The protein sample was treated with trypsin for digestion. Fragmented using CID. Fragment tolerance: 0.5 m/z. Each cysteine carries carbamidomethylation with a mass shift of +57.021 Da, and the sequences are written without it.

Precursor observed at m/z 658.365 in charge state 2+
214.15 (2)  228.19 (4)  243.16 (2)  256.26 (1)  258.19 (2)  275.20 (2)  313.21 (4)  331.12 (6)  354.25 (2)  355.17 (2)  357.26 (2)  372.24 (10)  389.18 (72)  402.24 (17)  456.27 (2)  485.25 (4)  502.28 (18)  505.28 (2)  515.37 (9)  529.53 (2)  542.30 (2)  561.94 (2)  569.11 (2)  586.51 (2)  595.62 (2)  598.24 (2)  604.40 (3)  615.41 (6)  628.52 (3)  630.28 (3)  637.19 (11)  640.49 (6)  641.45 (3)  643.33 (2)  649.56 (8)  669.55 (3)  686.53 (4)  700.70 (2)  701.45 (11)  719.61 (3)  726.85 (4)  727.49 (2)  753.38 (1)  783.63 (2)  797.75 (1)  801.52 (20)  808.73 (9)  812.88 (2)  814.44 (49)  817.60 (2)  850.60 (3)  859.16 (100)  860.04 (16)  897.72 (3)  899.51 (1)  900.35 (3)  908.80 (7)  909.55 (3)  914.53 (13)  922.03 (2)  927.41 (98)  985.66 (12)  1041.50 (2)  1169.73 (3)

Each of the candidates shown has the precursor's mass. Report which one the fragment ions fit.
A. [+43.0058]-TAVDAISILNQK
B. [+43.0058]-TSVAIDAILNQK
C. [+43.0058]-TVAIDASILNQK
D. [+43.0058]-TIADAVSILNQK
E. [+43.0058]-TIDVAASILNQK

B: [+43.0058]-TSVAIDAILNQK.

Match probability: 0.90
Interpreted peaks: {"y2-NH3": 258.19, "y2": 275.20, "b3-H2O": 313.21, "b3": 331.12, "y3-NH3": 372.24, "y3": 389.18, "b4": 402.24, "y4-NH3": 485.25, "y4": 502.28, "b5": 515.37, "y11^2": 586.51, "y5": 615.41, "b6": 630.28, "p-H2O^2": 649.56, "y6-NH3": 669.55, "y6": 686.53, "b7": 701.45, "y7": 801.52, "b8": 814.44, "y8": 914.53, "b9": 927.41, "y9": 985.66, "b11": 1169.73}